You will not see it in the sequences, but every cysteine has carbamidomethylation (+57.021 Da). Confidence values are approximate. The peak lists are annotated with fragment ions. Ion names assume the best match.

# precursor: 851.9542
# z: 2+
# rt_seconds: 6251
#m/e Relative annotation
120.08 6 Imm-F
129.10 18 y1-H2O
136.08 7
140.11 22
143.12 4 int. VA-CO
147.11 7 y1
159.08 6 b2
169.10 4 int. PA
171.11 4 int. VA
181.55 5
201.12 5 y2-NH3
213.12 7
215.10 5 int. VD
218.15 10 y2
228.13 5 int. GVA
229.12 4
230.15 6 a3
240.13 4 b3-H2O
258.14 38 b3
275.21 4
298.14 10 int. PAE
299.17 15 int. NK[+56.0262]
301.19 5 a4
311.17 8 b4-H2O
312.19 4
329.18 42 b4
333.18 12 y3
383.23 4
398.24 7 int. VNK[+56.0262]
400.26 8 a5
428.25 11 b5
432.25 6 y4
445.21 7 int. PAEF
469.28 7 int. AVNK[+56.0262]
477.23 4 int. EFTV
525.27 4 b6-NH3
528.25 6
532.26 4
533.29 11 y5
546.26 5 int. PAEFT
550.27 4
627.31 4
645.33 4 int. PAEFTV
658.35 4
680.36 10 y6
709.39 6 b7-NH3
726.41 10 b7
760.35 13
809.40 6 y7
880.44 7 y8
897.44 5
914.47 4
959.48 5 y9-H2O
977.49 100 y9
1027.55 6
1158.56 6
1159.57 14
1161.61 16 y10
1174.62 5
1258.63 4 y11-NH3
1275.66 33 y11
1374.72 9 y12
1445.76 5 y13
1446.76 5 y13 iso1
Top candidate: TGVAVNK[+56.0262]PAEFTVDAK, probability 0.90
Modified residues: propionylation on K7
Formula: C76H123N19O25
Calculated monoisotopic mass: 1701.8938 Da
Precursor error: +0.1 ppm
Explained intensity: 79%
Cleavages seen: 14 of 15
From protein: Filamin-A (FLNA, P21333)
Taxon: Homo sapiens
Neutral mass: 1701.894 Da
Residues whose order the peaks leave open: T1-G2

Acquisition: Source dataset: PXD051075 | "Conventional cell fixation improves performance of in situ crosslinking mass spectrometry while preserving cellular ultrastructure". Species in the dataset: Escherichia coli and Homo sapiens. The sample: strain: A549; material: cells; treatment: 4% formaldehyde fixation; dose: 1 mM labeling reagent; time: 30 min labeling; medium: Ham's F-12K with 10% FBS. Protease used: trypsin. MS2 spectra: HCD, acquired on Orbitrap Eclipse.